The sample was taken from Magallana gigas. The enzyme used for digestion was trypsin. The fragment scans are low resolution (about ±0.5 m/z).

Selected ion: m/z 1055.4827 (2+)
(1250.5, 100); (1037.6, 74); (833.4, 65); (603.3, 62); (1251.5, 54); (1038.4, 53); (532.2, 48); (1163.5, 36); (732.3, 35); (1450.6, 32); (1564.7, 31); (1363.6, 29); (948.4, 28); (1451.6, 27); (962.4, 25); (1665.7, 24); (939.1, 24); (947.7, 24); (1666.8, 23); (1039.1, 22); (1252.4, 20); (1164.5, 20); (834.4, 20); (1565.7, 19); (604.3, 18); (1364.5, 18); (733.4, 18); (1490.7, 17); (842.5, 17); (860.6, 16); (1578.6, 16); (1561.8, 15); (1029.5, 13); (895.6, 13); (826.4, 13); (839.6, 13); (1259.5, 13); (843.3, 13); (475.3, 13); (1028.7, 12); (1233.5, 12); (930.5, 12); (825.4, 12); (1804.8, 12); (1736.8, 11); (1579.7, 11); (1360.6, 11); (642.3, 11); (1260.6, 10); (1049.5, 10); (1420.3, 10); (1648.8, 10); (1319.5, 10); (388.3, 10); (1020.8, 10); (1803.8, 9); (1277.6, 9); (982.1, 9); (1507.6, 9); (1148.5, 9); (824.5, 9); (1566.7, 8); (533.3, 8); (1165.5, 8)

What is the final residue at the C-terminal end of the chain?
R, arginine.

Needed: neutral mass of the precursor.
It is 2108.951 Da, since (m/z − 1.00728) × 2 gives that value.

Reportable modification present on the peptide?
No reportable modification.

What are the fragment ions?
  388.3 y3
  475.3 y4
  532.2 y5
  533.3 y5 isotope
  603.3 y6
  604.3 y6 isotope
  642.3 b7-H2O
  732.3 y7
  733.4 y7 isotope
  824.5 y16-H2O^2
  833.4 y8
  834.4 y8 isotope
  842.5 b9-H2O
  895.6 y18-H2O^2
  962.4 y9
  1049.5 y10
  1148.5 b12
  1163.5 y11
  1164.5 y11 isotope
  1233.5 y12-NH3
  1250.5 y12
  1251.5 y12 isotope
  1259.5 b13-H2O
  1260.6 b13-H2O isotope
  1277.6 b13
  1360.6 b14-H2O
  1363.6 y13
  1364.5 y13 isotope
  1450.6 y14
  1451.6 y14 isotope
  1490.7 b15-NH3
  1507.6 b15
  1564.7 y15
  1565.7 y15 isotope
  1578.6 b16
  1579.7 b16 isotope
  1665.7 y16
  1666.8 y16 isotope
  1736.8 y17
  1803.8 b19-H2O
  1804.8 b19-NH3

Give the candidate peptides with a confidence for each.
SQSAATNSLSNSETEAGSVNR 0.99

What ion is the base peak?
m/z 1250.5: y12, the last 12 residues (SNSETEAGSVNR), charge 1+.

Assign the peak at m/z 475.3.
The annotation at m/z 475.3 is y4, which stands for the last 4 residues (SVNR), charge 1+.